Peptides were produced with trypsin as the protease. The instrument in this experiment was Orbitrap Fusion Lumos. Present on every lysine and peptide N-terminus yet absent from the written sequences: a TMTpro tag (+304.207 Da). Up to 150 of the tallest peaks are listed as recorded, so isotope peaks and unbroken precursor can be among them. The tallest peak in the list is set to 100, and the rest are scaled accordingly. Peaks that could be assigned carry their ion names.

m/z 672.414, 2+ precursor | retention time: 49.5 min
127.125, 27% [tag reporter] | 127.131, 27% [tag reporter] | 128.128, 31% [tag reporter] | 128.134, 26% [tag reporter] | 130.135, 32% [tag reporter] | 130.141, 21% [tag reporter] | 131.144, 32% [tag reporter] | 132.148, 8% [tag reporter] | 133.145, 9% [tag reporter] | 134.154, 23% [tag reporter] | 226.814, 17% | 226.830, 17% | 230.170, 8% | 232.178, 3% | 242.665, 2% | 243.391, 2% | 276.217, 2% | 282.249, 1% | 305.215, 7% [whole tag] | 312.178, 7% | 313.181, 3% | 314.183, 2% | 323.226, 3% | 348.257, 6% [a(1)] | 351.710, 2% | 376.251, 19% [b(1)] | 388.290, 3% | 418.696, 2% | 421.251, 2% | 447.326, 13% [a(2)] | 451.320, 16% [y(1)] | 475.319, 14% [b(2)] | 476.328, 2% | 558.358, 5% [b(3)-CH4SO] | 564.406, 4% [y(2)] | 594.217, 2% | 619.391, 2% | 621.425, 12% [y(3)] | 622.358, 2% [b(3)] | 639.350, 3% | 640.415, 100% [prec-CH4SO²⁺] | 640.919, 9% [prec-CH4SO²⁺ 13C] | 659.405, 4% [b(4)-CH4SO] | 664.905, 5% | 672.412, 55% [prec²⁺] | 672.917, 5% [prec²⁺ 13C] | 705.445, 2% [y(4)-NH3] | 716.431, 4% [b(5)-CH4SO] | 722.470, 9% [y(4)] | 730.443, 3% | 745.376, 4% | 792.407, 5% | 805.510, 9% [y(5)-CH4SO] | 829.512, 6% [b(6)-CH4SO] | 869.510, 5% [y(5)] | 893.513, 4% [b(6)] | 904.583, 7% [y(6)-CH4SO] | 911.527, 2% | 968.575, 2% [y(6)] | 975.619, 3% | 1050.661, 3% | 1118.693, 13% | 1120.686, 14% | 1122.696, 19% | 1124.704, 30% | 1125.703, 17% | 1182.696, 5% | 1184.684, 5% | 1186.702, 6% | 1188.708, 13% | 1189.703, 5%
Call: AVM(ox)TGLK, very strong, 99%
Cleavages seen: 6 of 6
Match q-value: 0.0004
Neutral mass: 1342.813 Da
Order taken from the database: none